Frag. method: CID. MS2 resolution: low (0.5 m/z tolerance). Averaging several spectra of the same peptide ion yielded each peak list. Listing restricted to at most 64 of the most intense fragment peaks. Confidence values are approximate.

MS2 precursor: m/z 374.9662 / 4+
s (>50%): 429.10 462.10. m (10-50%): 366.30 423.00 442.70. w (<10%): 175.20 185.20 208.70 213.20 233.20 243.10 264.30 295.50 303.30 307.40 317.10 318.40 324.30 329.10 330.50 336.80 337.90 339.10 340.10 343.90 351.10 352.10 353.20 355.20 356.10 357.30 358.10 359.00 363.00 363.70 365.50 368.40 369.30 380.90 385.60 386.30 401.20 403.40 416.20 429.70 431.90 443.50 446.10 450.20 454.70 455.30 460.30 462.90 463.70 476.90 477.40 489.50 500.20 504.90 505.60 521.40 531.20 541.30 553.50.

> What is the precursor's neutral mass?
1495.836 Da; that is (m/z − 1.00728) times 4.

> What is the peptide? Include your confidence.
IVERDPLEEIKR
How sure: secure, 99%
Not ruled out: none found

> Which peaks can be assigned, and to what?
175.20 y1, 185.20 a2, 213.20 b2, 423.00 y10-H2O+++, 429.10 y10+++, 442.70 y7++, 462.10 y11+++

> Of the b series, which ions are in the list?
b2.

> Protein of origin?
Cell division control protein 31 (cdc31, O74435), residues 103 to 114.